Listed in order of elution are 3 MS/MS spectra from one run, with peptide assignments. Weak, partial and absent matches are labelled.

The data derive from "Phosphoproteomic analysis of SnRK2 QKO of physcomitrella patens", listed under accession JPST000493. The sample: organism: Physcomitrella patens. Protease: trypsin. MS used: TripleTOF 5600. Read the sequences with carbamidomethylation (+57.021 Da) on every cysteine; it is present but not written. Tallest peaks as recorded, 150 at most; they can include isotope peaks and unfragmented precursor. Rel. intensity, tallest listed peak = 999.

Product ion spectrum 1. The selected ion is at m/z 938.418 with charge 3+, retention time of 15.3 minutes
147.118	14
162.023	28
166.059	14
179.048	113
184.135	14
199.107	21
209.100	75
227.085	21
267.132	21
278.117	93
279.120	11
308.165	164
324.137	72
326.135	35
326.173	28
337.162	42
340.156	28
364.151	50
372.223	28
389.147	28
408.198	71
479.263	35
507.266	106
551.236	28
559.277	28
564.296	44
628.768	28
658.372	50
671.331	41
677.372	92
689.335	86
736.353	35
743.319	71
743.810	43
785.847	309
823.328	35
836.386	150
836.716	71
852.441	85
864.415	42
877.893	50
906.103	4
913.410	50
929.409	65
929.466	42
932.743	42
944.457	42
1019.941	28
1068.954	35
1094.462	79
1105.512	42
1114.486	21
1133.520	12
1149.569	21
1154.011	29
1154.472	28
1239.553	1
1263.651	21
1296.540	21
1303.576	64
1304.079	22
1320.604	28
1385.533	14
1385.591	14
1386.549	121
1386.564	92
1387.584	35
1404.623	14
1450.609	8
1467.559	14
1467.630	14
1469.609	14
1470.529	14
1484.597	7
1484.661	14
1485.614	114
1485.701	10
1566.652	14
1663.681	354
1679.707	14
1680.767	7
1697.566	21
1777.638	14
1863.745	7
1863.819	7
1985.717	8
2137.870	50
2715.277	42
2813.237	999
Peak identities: 658.372: y_7; 852.441: y_9 +GH; 1068.954: y_20^2; 1154.011: y_22^2 +GL; 209.100: b_2 +AH; 337.162: b_4 +GA; 408.198: b_5 +A; 507.266: b_6 +V; 564.296: b_7 +G; 677.372: b_8 +L; 1149.569: y_12-98; 1663.681: y_16-17; 1019.941: y_20-98^2; 1863.819: b_19-98; 2137.870: b_21-18; 932.743: precursor-17^3; 2813.237: precursor
Call: AHGAAVGLPTEEDM(ox)GNS(ph)EVGHNALGAGR (confidence 0.80); alternatively AHGAAVGLPT(ph)EEDM(ox)GNSEVGHNALGAGR (confidence 0.05)
Localization is not certain.

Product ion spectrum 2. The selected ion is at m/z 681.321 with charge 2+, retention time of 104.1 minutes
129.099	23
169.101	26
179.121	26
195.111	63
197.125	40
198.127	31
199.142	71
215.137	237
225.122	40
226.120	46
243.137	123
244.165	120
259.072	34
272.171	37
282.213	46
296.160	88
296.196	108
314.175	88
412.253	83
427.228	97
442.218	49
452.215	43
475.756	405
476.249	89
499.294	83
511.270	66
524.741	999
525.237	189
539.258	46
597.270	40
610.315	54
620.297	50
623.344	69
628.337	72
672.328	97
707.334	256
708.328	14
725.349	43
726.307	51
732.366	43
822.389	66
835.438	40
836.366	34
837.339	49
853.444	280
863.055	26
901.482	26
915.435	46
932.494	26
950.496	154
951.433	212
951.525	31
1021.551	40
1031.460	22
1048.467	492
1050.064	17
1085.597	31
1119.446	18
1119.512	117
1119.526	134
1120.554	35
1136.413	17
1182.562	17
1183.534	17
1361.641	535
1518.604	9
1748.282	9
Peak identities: 244.165: y_2 +PK; 597.270: y_5 +SVS(ph); 726.307: y_6 +E; 951.433: y_8 +PQ; 1048.467: y_9 +P; 524.741: y_9^2; 1119.512: y_10 +A; 243.137: b_2 +EL; 314.175: b_3 +A; 412.253: y_4-98; 499.294: y_5-98; 628.337: y_6-98; 836.366: y_7-18; 837.339: y_7-17; 853.444: y_8-98; 427.228: y_8-98^2; 950.496: y_9-98; 1031.460: y_9-17; 475.756: y_9-98^2; 1021.551: y_10-98; 511.270: y_10-98^2; 225.122: b_2-18; 296.160: b_3-18; 215.137: a_2; 672.328: precursor-18^2; 1361.641: precursor; 226.120: int PQ; 452.215: int PPQE; 525.237: y_9^2 13C
Call: ELAPPQESVS(ph)PK (confidence 0.95)
Calculated monoisotopic mass: 1360.6276 Da; Intensity explained: 73%

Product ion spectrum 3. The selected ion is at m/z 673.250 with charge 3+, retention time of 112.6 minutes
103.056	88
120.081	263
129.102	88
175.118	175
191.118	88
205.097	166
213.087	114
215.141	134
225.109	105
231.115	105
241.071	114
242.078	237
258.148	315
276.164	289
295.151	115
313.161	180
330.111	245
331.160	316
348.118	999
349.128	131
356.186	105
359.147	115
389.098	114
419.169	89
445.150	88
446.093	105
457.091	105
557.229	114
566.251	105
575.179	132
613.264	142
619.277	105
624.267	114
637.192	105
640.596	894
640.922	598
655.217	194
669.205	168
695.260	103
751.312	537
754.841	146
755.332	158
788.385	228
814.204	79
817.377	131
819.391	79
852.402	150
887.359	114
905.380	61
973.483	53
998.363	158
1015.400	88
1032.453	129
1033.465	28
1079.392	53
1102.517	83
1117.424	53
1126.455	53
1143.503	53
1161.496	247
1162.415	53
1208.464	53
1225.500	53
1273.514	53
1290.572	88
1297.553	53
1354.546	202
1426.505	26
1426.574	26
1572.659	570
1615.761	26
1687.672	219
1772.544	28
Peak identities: 852.402: y_7; 1225.500: y_10 +EED; 613.264: y_10^2; 1354.546: y_11 +E; 751.312: y_12^2 +F; 1572.659: y_13 +A; 1687.672: y_14 +D; 446.093: b_3 +S(ph)YD; 129.102: y_1-18; 258.148: y_2-18; 1208.464: y_10-17; 348.118: b_3-98; 695.260: b_6-98; 640.596: precursor-98^3; 419.169: int DM(ox)R; 120.081: F immonium
Call: S(ph)YDAFEEEDM(ox)RGSEEK (confidence 0.85)
Calculated monoisotopic mass: 2016.7296 Da; Intensity explained: 40%